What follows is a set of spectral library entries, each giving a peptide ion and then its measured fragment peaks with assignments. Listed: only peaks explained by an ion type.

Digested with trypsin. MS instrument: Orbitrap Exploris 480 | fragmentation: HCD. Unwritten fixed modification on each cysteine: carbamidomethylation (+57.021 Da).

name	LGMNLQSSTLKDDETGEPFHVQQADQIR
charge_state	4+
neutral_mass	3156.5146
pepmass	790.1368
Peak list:
101.070[9%] "immonium Q", 104.053[100%] "immonium M", 110.071[20%] "immonium H", 143.118[12%] "a2", 171.113[37%] "b2"
175.119[18%] "y1", 189.067[9%] "internal GM", 200.137[9%] "internal NL-CO", 228.133[11%] "internal NL", 246.090[29%] "internal MN"
302.153[11%] "b3", 303.112[28%] "internal GMN", 388.201[13%] "a4", 399.170[18%] "b4-NH3", 416.190[38%] "b4"
416.258[19%] "y3", 501.287[14%] "a5", 512.251[17%] "b5-NH3", 529.283[19%] "b5", 547.788[26%] "y9^2+"
602.323[10%] "y5", 640.315[11%] "b6-NH3", 669.848[76%] "y11^2+", 730.386[16%] "y6", 762.883[33%] "y13^2+"
776.370[9%] "y20^3+", 805.397[11%] "y21^3+", 813.405[40%] "y14^2+", 834.406[46%] "y22^3+", 858.438[47%] "y7"
877.093[52%] "y23^3+", 914.782[30%] "y24^3+", 935.441[18%] "y16^2+", 952.782[42%] "y25^3+", 957.511[37%] "y8"
992.952[45%] "y17^2+", 1015.468[38%] "y27^3+", 1057.003[21%] "y18^2+", 1094.569[13%] "y9", 1251.098[15%] "y22^2+"
1338.692[13%] "y11"
Estimated confidence: 0.99

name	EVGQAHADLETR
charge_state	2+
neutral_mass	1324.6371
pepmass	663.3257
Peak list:
101.071[5%] "immonium Q", 102.055[6%] "a1", 110.071[20%] "immonium H", 112.088[4%] "immonium R-NH3", 175.119[18%] "y1"
186.088[22%] "internal GQ", 201.123[42%] "a2", 211.107[11%] "b2-H2O", 229.118[17%] "b2", 257.125[5%] "internal GQA"
276.166[68%] "y2", 285.157[18%] "internal VGQ", 396.188[15%] "b4-H2O", 405.209[10%] "y3", 414.203[6%] "b4"
421.213[16%] "y7^2+", 456.730[12%] "y8^2+", 467.226[10%] "b5-H2O", 485.236[11%] "b5", 511.751[5%] "y9-H2O^2+"
518.294[30%] "y4", 520.762[7%] "y9^2+", 549.269[51%] "y10^2+", 594.298[7%] "a6", 598.799[14%] "y11^2+"
604.280[11%] "b6-H2O", 622.298[16%] "b6", 633.320[26%] "y5", 654.319[100%] "precursor-H2O^2+", 693.333[8%] "b7"
704.358[63%] "y6", 790.346[9%] "b8-H2O", 808.368[11%] "b8", 841.415[88%] "y7", 912.451[65%] "y8"
921.432[8%] "b9", 1032.475[9%] "b10-H2O", 1040.523[5%] "y9", 1050.490[16%] "b10", 1097.537[35%] "y10"
Estimated confidence: 0.99